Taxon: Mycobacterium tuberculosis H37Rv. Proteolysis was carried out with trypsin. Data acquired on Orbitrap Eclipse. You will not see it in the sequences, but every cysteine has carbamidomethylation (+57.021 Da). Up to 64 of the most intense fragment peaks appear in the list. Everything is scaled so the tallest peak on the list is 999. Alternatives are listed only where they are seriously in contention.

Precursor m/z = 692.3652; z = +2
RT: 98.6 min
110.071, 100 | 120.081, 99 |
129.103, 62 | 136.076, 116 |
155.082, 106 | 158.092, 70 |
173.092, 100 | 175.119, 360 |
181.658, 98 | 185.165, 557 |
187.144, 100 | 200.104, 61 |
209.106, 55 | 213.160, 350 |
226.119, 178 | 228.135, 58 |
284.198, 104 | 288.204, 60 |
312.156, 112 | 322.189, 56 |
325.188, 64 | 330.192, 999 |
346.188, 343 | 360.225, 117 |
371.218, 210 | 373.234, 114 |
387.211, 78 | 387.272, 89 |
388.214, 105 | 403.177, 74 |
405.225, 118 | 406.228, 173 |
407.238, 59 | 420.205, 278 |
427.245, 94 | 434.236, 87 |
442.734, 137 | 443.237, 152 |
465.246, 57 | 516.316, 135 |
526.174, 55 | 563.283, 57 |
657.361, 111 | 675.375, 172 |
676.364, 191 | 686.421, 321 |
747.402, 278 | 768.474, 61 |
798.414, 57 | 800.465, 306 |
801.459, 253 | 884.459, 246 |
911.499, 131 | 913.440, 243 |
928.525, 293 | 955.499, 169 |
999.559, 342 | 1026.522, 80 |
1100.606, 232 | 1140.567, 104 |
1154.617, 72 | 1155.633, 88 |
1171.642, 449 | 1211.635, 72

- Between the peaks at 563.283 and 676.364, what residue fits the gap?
  Between the peaks lies a gap of 113.081, matching leucine or isoleucine (L/I), for which the residue mass is 113.084.

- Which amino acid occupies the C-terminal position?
  Arginine [R].

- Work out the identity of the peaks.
  175.119 y1 +R, 434.236 y4 +TGT, 563.283 y5 +E, 676.364 y6 +I, 747.402 y7 +A, 884.459 y8 +H, 442.734 y8(2+), 955.499 y9 +A, 158.092 y1-NH3, 312.156 b3-H2O, 187.144 a2, 110.071 imm. H, 443.237 y8(2+) iso1

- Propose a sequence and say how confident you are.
  LTDVAHAIETGTR, 0.99
Probably co-isolated: LVATAQNGLEVLR (2+), giving 213.160 b2, 284.198 b3, 288.204 y2, 387.272 y3, 516.316 y4, 686.421 y6, 800.465 y7, 928.525 y8, 999.559 y9, 1100.606 y10, 1171.642 y11